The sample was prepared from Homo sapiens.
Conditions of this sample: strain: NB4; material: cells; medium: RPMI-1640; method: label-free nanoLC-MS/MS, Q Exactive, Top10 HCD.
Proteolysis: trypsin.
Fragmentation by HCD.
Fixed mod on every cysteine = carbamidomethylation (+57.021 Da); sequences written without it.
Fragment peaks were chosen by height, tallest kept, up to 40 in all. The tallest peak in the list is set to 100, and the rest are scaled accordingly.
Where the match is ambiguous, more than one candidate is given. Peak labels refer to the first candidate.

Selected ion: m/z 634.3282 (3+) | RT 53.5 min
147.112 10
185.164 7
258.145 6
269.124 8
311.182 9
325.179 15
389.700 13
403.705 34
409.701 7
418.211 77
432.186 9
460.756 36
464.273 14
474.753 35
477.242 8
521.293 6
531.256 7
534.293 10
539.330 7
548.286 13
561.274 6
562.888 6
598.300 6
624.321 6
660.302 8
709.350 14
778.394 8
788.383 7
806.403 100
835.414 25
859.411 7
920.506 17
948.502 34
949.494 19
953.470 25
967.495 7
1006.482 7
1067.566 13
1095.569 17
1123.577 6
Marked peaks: y1 at 147.11 | y2-H2O at 258.15 | int. PGN at 269.12 | b6++ at 325.18 | b7++ at 389.70 | y7++ at 403.71 | b8-NH3++ at 409.70 | b8++ at 418.21 | int. PGNY at 432.19 | b4 at 464.27 | b9++ at 474.75 | y8++ at 477.24 | b5 at 521.29 | int. PGNYV at 531.26 | b10++ at 548.29 | int. PGNYVE at 660.30 | y6 at 709.35 | b7 at 778.39 | y7 at 806.40 | b8 at 835.41 | a9 at 920.51 | b9 at 948.50 | y8 at 953.47 | a10 at 1067.57 | b10 at 1095.57 | y10 at 1123.58
Assignment: GRLHGQEGLFPGNYVEK
Match confidence: 99%
Chemical formula: C85H129N25O25; Calculated mass: 1899.9591 Da; Explained intensity: 79%; Backbone bonds with an ion: 9 of 16; Organism: Homo sapiens; Measured neutral mass: 1899.963 Da; Residues the ladder does not order: G1-H4, G12-E16